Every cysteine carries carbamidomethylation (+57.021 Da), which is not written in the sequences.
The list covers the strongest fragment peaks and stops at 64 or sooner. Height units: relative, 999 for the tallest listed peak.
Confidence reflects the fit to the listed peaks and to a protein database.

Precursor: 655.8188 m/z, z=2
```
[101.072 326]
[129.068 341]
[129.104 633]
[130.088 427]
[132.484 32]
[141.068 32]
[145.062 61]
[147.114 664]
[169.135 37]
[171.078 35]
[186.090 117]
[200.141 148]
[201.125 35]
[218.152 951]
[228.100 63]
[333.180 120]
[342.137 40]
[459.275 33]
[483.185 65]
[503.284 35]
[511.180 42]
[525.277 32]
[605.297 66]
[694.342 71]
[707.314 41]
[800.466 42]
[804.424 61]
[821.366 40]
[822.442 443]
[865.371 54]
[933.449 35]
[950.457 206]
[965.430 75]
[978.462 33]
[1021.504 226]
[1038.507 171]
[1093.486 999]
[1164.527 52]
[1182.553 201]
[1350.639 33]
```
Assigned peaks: -
Assignment: unknown

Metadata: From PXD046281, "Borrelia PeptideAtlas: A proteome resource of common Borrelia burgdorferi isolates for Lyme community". Taxon: Borreliella burgdorferi. Experimental condition: strain: B31; time: stationary phase; method: Q Exactive.